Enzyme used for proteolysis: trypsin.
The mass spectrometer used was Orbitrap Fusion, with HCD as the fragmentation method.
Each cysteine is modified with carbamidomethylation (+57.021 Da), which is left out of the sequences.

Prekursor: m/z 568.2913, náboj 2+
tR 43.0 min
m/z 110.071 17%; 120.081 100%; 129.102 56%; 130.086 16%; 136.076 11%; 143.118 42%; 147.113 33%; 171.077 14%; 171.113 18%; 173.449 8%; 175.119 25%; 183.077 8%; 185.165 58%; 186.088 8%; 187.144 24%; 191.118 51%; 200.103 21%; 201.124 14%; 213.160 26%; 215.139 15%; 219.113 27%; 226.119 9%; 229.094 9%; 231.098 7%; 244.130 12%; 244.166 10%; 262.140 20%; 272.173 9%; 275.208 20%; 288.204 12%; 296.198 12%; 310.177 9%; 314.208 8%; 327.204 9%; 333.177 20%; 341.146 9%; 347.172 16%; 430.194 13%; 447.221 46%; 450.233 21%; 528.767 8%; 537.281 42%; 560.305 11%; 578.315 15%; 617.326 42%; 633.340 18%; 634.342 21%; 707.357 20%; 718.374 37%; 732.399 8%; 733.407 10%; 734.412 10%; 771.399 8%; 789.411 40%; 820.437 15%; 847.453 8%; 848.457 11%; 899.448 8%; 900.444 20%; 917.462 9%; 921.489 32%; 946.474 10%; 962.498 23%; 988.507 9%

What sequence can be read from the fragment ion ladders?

At charge 2+, a precursor m/z of 568.2913 gives a neutral mass of 1134.568 Da.

y fragments, read from the C-terminus, starting with one water and one proton (19.018):
y1 147.113: +128.095 = K
y2 262.140: +115.027 = D
y3 333.177: +71.037 = A
y4 447.221: +114.044 = N
y5 560.305: +113.084 = L/I
y6 617.326: +57.021 = G
y7 718.374: +101.048 = T
y8 789.411: +71.037 = A
y9 917.462: +128.051 = Q
y10 988.507: +71.045 = A
Final y -> MH+: 147.07 = F

b ladder, starting at 1.007 for a proton, read from the N-terminus:
b2 219.113: +218.106 = a gap consistent with A + F
b3 347.172: +128.059 = Q

The matched peptide is FAQATGINADK, calculated mass 1134.567 Da. The masses do not tell L from I, so that choice is not read from the ladders.

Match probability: 0.99
Fragment annotation: 120.08 is imm F, 129.10 is y1-H2O+, 130.09 is y1-NH3+, 143.12 is int(GI-CO), 147.11 is y1+, 171.11 is int(GI), 186.09 is int(NA), 191.12 is a2+, 200.10 is int(AQ), 219.11 is b2+, 244.13 is y2-H2O+, 262.14 is y2+, 333.18 is y3+, 347.17 is b3+, 430.19 is y4-NH3+, 447.22 is y4+, 450.23 is y9-H2O++, 560.31 is y5+, 617.33 is y6+, 718.37 is y7+, 771.40 is y8-H2O+, 789.41 is y8+, 900.44 is y9-NH3+, 917.46 is y9+, 988.51 is y10+
Probably co-isolated: VLTLETSDKK, 2+, precursor 567.33. Ions: 213.16 is b2+, 275.21 is y2+, 314.21 is b3+, 578.32 is y5+, 707.36 is y6+, 820.44 is y7+, 921.49 is y8+